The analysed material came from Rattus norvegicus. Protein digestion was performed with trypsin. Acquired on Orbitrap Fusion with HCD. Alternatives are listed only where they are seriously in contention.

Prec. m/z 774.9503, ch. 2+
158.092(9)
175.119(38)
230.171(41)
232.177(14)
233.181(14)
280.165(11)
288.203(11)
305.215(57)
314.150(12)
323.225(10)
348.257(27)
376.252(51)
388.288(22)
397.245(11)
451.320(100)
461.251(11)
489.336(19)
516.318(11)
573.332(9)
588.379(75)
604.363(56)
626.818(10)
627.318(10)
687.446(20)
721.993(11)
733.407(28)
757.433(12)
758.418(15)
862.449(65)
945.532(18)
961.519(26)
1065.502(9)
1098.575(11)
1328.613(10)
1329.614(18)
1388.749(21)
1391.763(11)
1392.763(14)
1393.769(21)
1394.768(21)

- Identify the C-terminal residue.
  K = lysine.

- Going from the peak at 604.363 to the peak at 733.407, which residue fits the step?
  The spacing of 129.044 matches glutamate (E), whose residue mass is 129.043.

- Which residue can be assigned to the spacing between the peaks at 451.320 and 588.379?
  It works out to 137.059, which fits histidine (H) (residue mass 137.059).

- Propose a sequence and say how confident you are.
  - [TMTpro]-ALDEEVHK[TMTpro] - 0.99

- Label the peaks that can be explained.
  {"tag ion": 305.215, "a1": 348.257, "b1": 376.252, "y1": 451.320, "b2": 489.336, "y2": 588.379, "b3": 604.363, "y3": 687.446, "b4": 733.407, "b5": 862.449, "y5": 945.532, "b6": 961.519, "b7": 1098.575}